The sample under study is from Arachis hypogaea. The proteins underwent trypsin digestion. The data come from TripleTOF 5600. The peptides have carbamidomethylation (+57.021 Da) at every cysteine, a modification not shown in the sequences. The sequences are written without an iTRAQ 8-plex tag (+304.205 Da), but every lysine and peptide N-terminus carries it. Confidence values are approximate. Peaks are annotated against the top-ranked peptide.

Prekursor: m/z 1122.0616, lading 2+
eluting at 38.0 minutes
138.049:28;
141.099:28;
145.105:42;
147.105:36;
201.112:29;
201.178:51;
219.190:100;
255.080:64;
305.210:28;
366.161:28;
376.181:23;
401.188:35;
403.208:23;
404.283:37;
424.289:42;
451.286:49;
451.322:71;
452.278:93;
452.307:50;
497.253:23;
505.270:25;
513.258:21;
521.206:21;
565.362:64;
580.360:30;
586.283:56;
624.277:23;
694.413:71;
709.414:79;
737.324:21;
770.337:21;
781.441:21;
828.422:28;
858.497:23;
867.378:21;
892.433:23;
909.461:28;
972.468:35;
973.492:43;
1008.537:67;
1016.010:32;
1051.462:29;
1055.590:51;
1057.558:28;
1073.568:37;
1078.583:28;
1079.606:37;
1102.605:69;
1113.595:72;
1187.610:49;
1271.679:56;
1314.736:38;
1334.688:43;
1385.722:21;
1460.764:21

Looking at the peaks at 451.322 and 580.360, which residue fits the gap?
Subtraction gives 129.038, which matches the residue mass of glutamate (E) (129.043).

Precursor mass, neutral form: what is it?
Take the m/z, subtract 1.00728, multiply what remains by 2, and you get 2242.109 Da.

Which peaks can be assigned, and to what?
424.289: a1 | 451.322: y1 | 452.278: b1 | 565.362: b2 | 580.360: y2 | 694.413: b3 | 709.414: y3 | 1113.595: precursor-17^2 | 1187.610: b7 | 1271.679: y8

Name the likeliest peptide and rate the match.
FIEYDTNFSIEEK
Estimated confidence: near certain

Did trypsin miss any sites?
It has none.

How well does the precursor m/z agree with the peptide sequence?
m/z (calc) = 1122.0882; error = -23.7 ppm.